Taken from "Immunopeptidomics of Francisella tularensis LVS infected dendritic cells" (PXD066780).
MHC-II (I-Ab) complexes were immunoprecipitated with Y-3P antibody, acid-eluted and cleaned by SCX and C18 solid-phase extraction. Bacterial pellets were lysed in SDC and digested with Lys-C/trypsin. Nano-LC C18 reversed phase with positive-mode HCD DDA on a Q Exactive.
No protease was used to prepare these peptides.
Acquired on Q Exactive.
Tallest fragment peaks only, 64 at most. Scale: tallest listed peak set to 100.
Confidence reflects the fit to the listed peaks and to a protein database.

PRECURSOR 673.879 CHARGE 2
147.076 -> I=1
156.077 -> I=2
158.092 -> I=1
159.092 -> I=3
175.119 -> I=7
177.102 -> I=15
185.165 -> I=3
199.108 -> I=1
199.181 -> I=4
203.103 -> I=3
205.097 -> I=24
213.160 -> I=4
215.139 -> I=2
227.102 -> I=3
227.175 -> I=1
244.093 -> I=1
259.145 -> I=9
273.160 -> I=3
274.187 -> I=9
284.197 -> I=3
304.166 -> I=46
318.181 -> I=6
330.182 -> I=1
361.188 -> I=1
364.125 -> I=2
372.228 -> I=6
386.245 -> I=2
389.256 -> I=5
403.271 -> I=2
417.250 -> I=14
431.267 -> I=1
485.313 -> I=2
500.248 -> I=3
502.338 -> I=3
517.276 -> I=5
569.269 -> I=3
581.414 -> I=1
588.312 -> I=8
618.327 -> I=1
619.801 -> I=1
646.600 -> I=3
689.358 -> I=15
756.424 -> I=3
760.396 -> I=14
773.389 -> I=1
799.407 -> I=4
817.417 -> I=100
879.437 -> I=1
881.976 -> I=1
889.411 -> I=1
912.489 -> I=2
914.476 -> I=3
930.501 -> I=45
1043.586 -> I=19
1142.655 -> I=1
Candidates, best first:
1. GFVLLGATANEVR - 99%
Modifications: none; Calculated mass: 1345.7354 Da; Cleavages seen: 10 of 12; Measured neutral mass: 1345.743 Da
Fragment matches:
mz,ion
175.119,y(1)
274.187,y(2)
517.276,y(4)
588.312,y(5)
689.358,y(6)
760.396,y(7)
817.417,y(8)
930.501,y(9)
1043.586,y(10)
1142.655,y(11)
205.097,b(2)
304.166,b(3)
417.250,b(4)
158.092,y(1)-NH3
500.248,y(4)-NH3
799.407,y(8)-H2O
912.489,y(9)-H2O
177.102,a(2)
389.256,a(4)
185.165,int VL-CO
199.181,int LL-CO
213.160,int VL
227.175,int LL
244.093,int NE
284.197,int LLG